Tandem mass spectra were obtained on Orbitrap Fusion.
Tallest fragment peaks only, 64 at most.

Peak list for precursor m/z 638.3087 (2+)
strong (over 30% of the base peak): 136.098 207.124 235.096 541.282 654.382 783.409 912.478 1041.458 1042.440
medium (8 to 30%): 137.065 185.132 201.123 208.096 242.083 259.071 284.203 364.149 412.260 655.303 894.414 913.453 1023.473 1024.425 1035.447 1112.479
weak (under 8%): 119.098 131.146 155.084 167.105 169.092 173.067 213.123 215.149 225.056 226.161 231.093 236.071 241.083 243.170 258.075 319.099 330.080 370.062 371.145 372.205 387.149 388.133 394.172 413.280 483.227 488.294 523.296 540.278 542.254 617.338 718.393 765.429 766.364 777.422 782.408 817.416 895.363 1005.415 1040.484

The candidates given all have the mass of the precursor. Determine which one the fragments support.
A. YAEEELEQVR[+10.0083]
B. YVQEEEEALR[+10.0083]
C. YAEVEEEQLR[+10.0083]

Candidate A.

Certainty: 99%
Ions assigned: 185.13 [y1], 284.20 [y2], 364.15 [b3], 388.13 [internal EEE], 412.26 [y3], 523.30 [y4-H2O], 541.28 [y4], 654.38 [y5], 765.43 [y6-H2O], 783.41 [y6], 912.48 [y7], 1023.47 [y8-H2O]